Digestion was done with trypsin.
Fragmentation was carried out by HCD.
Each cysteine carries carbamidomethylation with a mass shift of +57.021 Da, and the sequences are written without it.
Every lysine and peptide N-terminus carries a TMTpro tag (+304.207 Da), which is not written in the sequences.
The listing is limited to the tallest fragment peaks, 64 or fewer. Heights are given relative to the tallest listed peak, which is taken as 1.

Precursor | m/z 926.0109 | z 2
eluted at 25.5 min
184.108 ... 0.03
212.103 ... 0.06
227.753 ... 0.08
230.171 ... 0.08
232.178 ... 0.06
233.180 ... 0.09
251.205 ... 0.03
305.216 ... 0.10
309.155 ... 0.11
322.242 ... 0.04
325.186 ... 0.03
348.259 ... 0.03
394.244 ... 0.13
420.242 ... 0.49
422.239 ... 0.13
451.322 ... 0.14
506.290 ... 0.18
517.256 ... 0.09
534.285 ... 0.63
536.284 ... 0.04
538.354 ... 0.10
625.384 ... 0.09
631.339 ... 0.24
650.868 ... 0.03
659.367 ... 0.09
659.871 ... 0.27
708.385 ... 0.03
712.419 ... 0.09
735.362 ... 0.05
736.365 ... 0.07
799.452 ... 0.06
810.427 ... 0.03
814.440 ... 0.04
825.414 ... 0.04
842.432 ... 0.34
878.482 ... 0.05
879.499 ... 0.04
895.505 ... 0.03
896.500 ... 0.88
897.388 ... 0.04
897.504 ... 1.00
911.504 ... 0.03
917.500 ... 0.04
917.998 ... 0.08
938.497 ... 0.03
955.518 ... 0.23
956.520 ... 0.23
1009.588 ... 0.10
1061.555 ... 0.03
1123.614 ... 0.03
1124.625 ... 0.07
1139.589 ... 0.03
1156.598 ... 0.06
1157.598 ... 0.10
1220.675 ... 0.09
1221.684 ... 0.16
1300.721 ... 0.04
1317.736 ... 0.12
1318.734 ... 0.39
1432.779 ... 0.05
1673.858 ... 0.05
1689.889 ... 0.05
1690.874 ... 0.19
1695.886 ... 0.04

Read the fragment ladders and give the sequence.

Precursor at m/z 926.0109 and 2+, hence neutral mass 1850.007 Da.

y-ion ladder, read starting at the C-terminus, from H2O plus a proton (19.018):
y1 451.322: +432.304 = K(+304.21)
y2 538.354: +87.032 = S
y3 625.384: +87.030 = S
y4 712.419: +87.035 = S
y5 799.452: +87.033 = S
y6 896.500: +97.048 = P
y7 1009.588: +113.088 = L/I
y9 1220.675: +211.087 = a gap that may be N + P (this step gives no order)
y10 1317.736: +97.061 = P
Between the last y ion and the whole peptide (MH+): 533.28 = a gap that may be D + N, after taking off the terminal +304.21 (this step gives no order)

We read the b series from the N-terminus, starting from a proton (1.007):
b1 420.242: +419.235 = D with the terminal +304.21
b2 534.285: +114.043 = N
b3 631.339: +97.054 = P
b5 842.432: +211.093 = a gap that may be N + P (this step gives no order)
b6 955.518: +113.086 = L/I
b8 1139.589: +184.071 = a gap that may be P + S (this step gives no order)

From these steps alone: DNP[211.093 Da]LPSSSSK. L = Leu or Ile.

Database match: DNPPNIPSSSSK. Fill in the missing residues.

- PN: calculated 211.096, observed 211.093
Calculated mass 1850.003 Da; observed 1850.007 Da.

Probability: 99%
Annotated peaks:
y6 iso1 897.504
y6 896.500
b2 534.285
b1 420.242
b5 842.432
b3 631.339
b6 iso1 956.520
b6 955.518
a2 506.290
y1 451.322
internal PPNI 422.239
y10 1317.736
internal NPP 309.155
intact tag 305.216
y7 1009.588
y2 538.354
y4 712.419
y10++ 659.367
y9 1220.675
b2-NH3 517.256
y3 625.384
parent-NH3++ iso1 917.998
y5 799.452
internal NP 212.103
y6-H2O 878.482
parent-NH3++ 917.500
b5-NH3 825.414
y10-NH3 1300.721
a5 814.440
internal PNI 325.186
b8 1139.589
internal NP-CO 184.108
b6-NH3 938.497